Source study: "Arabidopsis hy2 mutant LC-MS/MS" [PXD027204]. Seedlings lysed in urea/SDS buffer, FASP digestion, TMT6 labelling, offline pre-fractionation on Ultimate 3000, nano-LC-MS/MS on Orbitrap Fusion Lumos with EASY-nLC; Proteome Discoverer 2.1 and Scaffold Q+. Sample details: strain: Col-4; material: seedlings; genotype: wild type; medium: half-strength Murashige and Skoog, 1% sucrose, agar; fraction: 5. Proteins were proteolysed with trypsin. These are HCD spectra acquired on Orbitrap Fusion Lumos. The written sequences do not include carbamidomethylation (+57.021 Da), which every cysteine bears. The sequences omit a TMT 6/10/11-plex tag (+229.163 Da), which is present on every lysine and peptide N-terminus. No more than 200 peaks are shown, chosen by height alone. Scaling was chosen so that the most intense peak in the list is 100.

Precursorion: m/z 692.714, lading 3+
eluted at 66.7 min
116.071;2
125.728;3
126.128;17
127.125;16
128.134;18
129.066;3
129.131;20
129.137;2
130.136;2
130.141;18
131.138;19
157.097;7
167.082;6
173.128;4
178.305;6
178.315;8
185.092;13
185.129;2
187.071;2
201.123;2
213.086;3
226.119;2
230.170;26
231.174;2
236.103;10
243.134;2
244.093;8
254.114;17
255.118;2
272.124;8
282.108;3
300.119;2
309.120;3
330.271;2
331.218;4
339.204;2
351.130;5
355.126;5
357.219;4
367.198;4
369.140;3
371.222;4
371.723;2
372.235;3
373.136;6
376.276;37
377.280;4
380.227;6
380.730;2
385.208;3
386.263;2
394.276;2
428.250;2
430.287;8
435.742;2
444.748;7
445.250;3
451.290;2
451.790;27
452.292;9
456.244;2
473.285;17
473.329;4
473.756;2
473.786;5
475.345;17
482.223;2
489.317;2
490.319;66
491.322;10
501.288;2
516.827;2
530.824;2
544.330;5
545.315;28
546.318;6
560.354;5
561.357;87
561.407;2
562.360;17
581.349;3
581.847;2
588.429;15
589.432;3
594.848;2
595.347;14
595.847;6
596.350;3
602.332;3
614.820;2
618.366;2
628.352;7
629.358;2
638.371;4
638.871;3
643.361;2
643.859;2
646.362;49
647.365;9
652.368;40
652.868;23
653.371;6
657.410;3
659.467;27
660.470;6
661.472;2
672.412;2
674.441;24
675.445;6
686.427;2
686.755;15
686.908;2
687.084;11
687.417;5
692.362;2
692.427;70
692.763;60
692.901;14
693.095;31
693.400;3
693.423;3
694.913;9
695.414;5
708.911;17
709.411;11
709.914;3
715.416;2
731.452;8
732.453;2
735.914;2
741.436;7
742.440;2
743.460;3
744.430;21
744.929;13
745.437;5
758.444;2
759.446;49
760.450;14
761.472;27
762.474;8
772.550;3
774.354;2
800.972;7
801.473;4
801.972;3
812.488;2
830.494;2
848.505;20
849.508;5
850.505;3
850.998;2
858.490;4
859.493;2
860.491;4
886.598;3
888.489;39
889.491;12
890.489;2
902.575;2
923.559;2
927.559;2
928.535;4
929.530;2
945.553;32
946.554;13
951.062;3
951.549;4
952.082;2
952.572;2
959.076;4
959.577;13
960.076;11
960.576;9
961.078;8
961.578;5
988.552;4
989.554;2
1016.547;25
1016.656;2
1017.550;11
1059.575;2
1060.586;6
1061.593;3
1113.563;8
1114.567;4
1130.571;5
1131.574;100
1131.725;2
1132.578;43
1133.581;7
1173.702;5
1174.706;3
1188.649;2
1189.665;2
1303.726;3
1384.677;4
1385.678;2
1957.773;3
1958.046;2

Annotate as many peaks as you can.
mz,ion
376.276,y1+
490.319,y2+
561.357,y3+
674.441,y4+
761.472,y5+
848.505,y6+
945.553,y7+
473.285,y7++
1060.586,y8+
1188.649,y10+
331.218,b1+
430.287,b2+
545.315,b3+
646.362,b4+
759.446,b5+
888.489,b6+
1016.547,b8+
1131.574,b9+
544.330,y3-NH3+
657.410,y4-NH3+
743.460,y5-H2O+
372.235,y5-H2O++
830.494,y6-H2O+
928.535,y7-NH3+
628.352,b4-H2O+
741.436,b5-H2O+
1113.563,b9-H2O+
1384.677,b12-H2O+
618.366,a4+
731.452,a5+
860.491,a6+
988.552,a8+
129.066,int(GA)
157.097,int(PS-CO)
167.082,int(PS-H2O)
173.128,int(SL-CO)
185.092,int(PS)
185.129,int(LA)
187.071,int(EG)
201.123,int(SL)
213.086,int(DP)
243.134,int(LE)
244.093,int(GAD)
254.114,int(PSS-H2O)
272.124,int(PSS)
282.108,int(DPS-H2O)
300.119,int(DPS)
373.136,int(EGAD)
385.208,int(PSSL)
456.244,int(PSSLA)
230.170,tag ion
126.128,reporter ion
127.125,reporter ion
128.134,reporter ion
129.131,reporter ion
129.137,reporter ion
130.136,reporter ion
130.141,reporter ion
131.138,reporter ion
231.174,tag ion iso1
255.118,int(PSS-H2O) iso1
377.280,y1+ iso1
473.786,y7++ iso1
491.322,y2+ iso1
546.318,b3+ iso1
562.360,y3+ iso1
629.358,b4-H2O+ iso1
647.365,b4+ iso1
675.445,y4+ iso1
732.453,a5+ iso1
742.440,b5-H2O+ iso1
760.450,b5+ iso1
762.474,y5+ iso1
849.508,y6+ iso1
850.505,y6+ iso2
889.491,b6+ iso1
890.489,b6+ iso2
946.554,y7+ iso1
989.554,a8+ iso1
1017.550,b8+ iso1
1061.593,y8+ iso1
1114.567,b9-H2O+ iso1
1132.578,b9+ iso1
1133.581,b9+ iso2
1385.678,b12-H2O+ iso1

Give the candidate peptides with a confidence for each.
1. TVDTLEGADPSSLANK - 0.99

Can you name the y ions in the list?
y1, y2, y3, y4, y5, y6, y7, y8 and y10.

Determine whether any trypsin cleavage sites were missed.
None.